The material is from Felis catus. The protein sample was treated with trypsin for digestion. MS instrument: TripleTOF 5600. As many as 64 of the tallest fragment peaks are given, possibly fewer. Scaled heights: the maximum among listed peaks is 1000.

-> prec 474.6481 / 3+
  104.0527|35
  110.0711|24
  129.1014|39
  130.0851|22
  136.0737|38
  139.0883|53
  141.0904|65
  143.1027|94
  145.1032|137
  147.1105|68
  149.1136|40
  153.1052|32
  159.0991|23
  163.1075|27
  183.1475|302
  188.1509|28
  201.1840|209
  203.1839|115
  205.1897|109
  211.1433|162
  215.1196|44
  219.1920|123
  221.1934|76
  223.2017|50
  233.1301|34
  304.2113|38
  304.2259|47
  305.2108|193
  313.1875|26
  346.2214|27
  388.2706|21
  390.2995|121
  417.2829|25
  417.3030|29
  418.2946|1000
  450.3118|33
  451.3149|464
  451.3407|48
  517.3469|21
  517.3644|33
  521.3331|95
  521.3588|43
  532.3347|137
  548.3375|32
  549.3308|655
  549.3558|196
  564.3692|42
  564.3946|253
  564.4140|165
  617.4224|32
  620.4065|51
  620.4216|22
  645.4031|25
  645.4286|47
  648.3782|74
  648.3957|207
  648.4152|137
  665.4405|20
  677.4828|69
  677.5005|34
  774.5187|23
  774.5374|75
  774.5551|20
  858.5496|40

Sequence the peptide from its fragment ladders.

The precursor, m/z 474.6481 with charge state 3+, has neutral mass 1420.922 Da.

Start at 19.018 (water plus a proton) and follow the y series from the C-terminus:
y1 451.3149: +432.2971 = K(+304.21)
y2 564.3946: +113.0797 = L/I
y3 677.4828: +113.0882 = L/I
y4 774.5374: +97.0546 = P
Delta mass, final y ion to intact peptide (MH+): 647.39 = a gap of unknown composition

Beginning at a proton (1.007), read the b ions from the N-terminus:
b1 418.2946: +417.2873 = L/I with the terminal +304.21
b2 549.3308: +131.0362 = M
b3 648.4152: +99.0844 = V
b5 858.5496: +210.1344 = possibly L/I + P
From the end of the b ladder to the whole peptide (MH+, less water): 545.37 = possibly K(+304.21) + L/I

Answer: the peptide is [iTRAQ8plex]-LMVPLLK[iTRAQ8plex], with calculated mass 1420.930 Da. The steps do not tell L from I, so the letters chosen there are not shown by the ladders.

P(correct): 99%
Assignments:
mz,ion
418.2946,b1
549.3308,b2
451.3149,y1
183.1475,int(PL-CO)
564.3946,y2
305.2108,intact tag
211.1433,int(PL)
648.4152,b3
390.2995,a1
521.3331,a2
774.5374,y4
677.4828,y3
620.4065,a3
858.5496,b5
104.0527,immonium M